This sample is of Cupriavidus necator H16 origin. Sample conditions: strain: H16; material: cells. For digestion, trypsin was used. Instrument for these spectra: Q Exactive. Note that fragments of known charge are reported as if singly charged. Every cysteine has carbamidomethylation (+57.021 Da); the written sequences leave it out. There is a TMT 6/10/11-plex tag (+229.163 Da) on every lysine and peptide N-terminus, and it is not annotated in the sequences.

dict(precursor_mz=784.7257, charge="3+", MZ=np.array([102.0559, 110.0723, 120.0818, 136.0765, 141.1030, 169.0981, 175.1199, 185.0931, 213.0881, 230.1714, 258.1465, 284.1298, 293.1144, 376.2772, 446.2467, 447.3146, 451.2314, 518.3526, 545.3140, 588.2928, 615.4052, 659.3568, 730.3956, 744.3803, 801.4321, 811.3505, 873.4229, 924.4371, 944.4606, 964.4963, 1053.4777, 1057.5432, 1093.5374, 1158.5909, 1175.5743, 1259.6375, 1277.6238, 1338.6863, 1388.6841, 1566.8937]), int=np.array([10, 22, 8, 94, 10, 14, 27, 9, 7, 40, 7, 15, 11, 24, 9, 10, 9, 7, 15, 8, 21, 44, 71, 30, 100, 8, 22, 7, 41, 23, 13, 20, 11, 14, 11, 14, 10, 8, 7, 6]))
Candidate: ESVNAAYETTLAEGVHFER
Posterior probability: 99%
Modifications: only the fixed ones
Calculated mass: 2351.1596 Da
Intensity explained: 79%
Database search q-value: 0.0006
Protein match: enoyl-CoA hydratase (H16_A3307, Q0K6J5)
Neutral mass: 2351.155 Da
Peak labels: 102.06 [immonium E], 110.07 [immonium H], 120.08 [immonium F], 136.08 [immonium Y], 175.12 [y1], 230.17 [cleaved tag], 293.11 [internal YE], 446.25 [b2], 451.23 [y3], 545.31 [b3], 588.29 [y4], 659.36 [b4], 730.40 [b5], 744.38 [y6], 801.43 [b6], 873.42 [y7], 944.46 [y8], 964.50 [b7], 1057.54 [y9], 1093.54 [b8], 1158.59 [y10], 1259.64 [y11], 1277.62 [b10-H2O], 1388.68 [y12]